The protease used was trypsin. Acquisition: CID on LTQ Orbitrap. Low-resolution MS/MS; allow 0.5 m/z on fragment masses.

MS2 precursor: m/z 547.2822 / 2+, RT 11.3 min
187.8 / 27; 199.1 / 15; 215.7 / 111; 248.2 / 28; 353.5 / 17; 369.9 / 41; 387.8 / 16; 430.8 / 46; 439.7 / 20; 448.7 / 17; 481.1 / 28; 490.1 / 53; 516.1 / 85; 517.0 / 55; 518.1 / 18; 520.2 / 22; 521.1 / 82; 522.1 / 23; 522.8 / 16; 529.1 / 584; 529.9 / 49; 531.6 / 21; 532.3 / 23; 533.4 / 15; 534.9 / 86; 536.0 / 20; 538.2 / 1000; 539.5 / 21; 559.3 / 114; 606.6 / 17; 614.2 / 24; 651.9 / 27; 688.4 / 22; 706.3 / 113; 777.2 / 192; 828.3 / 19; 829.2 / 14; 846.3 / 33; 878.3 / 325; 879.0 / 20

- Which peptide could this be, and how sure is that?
  1. NTTAM[+15.9949]PTITK, 99%

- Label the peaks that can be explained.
  * 215.7 = b2
* 248.2 = y2
* 369.9 = b4-H2O
* 439.7 = y8++
* 490.1 = y9++
* 534.9 = b5
* 536.0 = b5 isotope
* 538.2 = parent-H2O++
* 559.3 = y5
* 614.2 = b6-H2O
* 706.3 = y6
* 777.2 = y7
* 828.3 = b8-H2O
* 846.3 = b8
* 878.3 = y8

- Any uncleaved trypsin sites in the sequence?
  Count: 0.